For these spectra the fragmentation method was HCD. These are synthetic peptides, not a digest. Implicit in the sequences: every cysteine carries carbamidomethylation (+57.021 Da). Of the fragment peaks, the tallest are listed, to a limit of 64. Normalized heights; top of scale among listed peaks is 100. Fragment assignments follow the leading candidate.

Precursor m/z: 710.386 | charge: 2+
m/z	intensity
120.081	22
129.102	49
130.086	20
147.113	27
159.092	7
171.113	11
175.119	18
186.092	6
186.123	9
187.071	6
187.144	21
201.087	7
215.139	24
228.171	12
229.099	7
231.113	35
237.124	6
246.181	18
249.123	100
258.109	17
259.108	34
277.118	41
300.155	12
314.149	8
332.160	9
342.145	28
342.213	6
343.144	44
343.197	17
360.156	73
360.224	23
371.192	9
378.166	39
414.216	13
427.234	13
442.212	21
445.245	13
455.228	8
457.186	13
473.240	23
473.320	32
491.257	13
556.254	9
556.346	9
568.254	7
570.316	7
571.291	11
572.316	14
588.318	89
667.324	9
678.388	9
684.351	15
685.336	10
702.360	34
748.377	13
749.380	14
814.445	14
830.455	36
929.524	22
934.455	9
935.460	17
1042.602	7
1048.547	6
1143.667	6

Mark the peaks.
y1 (147.113), y2 (246.181), y3 (360.224), y5 (588.318), y6 (702.360), y7 (830.455), y9 (1042.602), b2 (277.118), b3 (378.166), y1-H2O (129.102), y1-NH3 (130.086), y2-H2O (228.171), y3-H2O (342.213), y3-NH3 (343.197), y5-NH3 (571.291), y6-NH3 (685.336), b2-H2O (259.108), b3-H2O (360.156), b4-H2O (473.240), b7-H2O (814.445), a2 (249.123), int(TL-CO) (187.144), int(TL) (215.139), int(PM) (229.099), int(NPM) (343.144), int(PMNV) (442.212), int(NPMN) (457.186), imm(F) (120.081)

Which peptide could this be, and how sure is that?
- EFTLVKNPMNVK [confident]

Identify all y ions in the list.
y1, y2, y3, y5, y6, y7 and y9.